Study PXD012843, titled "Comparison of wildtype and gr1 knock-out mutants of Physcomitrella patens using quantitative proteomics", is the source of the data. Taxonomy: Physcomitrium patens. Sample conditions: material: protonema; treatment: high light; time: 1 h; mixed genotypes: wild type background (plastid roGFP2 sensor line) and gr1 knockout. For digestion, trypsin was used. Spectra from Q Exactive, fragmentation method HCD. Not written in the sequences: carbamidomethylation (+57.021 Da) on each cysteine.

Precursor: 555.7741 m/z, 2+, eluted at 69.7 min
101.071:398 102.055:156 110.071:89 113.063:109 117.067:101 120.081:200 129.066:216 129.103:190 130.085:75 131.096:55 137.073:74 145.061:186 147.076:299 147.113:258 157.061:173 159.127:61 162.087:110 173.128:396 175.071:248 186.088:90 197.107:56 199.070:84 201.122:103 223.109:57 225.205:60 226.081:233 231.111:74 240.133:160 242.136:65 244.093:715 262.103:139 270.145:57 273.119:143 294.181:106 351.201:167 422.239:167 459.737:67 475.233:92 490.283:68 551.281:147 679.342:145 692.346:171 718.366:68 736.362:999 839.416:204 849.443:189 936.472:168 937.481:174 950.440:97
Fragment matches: 147.113: y(1) | 294.181: y(2) | 351.201: y(3) | 422.239: y(4) | 551.281: y(5) | 679.342: y(6) | 736.362: y(7) | 849.443: y(8) | 936.472: y(9) | 175.071: b(2) | 262.103: b(3) | 129.103: y(1)-H2O | 130.085: y(1)-NH3 | 459.737: y(9)-H2O^2 | 157.061: b(2)-H2O | 244.093: b(3)-H2O | 147.076: a(2) | 129.066: internal AG | 173.128: internal SL-CO | 186.088: internal GQ | 201.122: internal SL | 101.071: immonium Q | 102.055: immonium E | 120.081: immonium F | 937.481: y(9) M+1
Likeliest peptide: SSSLGQEAGFK - high
Formula: C47H75N13O18 | Theoretical neutral mass: 1109.5353 Da | Precursor error: -1.5 ppm | Explained intensity: 71% | Protein: leucine--tRNA ligase (LOC112283068, A0A7I4BX43) | Residues: 1029-1039 | Organism: Physcomitrium patens | Precursor neutral mass: 1109.534 Da
Likely also present: SGQFSDTLEK [z=2] - 145.061: b(2) | 273.119: b(3) | 490.283: y(4) | 692.346: y(6) | 839.416: y(7)